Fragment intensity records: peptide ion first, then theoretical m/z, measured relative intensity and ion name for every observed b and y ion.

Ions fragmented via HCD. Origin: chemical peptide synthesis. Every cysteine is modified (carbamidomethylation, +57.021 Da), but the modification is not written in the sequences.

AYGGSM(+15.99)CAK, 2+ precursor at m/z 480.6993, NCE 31
Mz=726.2909 y=983 ion=y7
Mz=669.2695 y=325 ion=y6
Mz=612.2480 y=31 ion=y5
Mz=436.1827 y=107 ion=b5
Mz=378.1806 y=12 ion=y3
Mz=363.6491 y=228 ion=y7^2+
Mz=335.1384 y=35 ion=y6^2+
Mz=292.1292 y=138 ion=b3
Mz=235.1077 y=1000 ion=b2
Mz=218.1499 y=75 ion=y2
Mz=147.1128 y=290 ion=y1

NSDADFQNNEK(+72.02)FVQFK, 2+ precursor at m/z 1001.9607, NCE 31
Mz=1801.8391 y=31 ion=y14
Mz=1686.8123 y=128 ion=y13
Mz=1615.7751 y=209 ion=y12
Mz=1500.7482 y=264 ion=y11
Mz=1482.6132 y=17 ion=b12
Mz=1353.6797 y=316 ion=y10
Mz=1335.5448 y=57 ion=b11
Mz=1225.6212 y=518 ion=y9
Mz=1111.5782 y=325 ion=y8
Mz=997.5353 y=201 ion=y7
Mz=892.3431 y=193 ion=b8
Mz=868.4927 y=339 ion=y6
Mz=778.3002 y=201 ion=b7
Mz=750.8777 y=108 ion=y11^2+
Mz=677.3435 y=243 ion=y10^2+
Mz=668.3766 y=958 ion=y5
Mz=668.2760 y=45 ion=b11^2+
Mz=650.2416 y=191 ion=b6
Mz=613.3142 y=25 ion=y9^2+
Mz=521.3082 y=698 ion=y4
Mz=503.1732 y=395 ion=b5
Mz=422.2398 y=1000 ion=y3
Mz=388.1463 y=297 ion=b4
Mz=317.1092 y=677 ion=b3
Mz=294.1812 y=619 ion=y2
Mz=202.0822 y=915 ion=b2
Mz=147.1128 y=492 ion=y1

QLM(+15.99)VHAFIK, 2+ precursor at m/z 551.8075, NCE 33
Mz=974.5492 y=41 ion=y8
Mz=861.4651 y=256 ion=y7
Mz=714.4297 y=274 ion=y6
Mz=615.3613 y=352 ion=y5
Mz=487.7782 y=96 ion=y8^2+
Mz=478.3024 y=342 ion=y4
Mz=431.2362 y=124 ion=y7^2+
Mz=407.2653 y=224 ion=y3
Mz=389.1853 y=46 ion=b3
Mz=357.7185 y=37 ion=y6^2+
Mz=260.1969 y=296 ion=y2
Mz=242.1499 y=172 ion=b2
Mz=147.1128 y=1000 ion=y1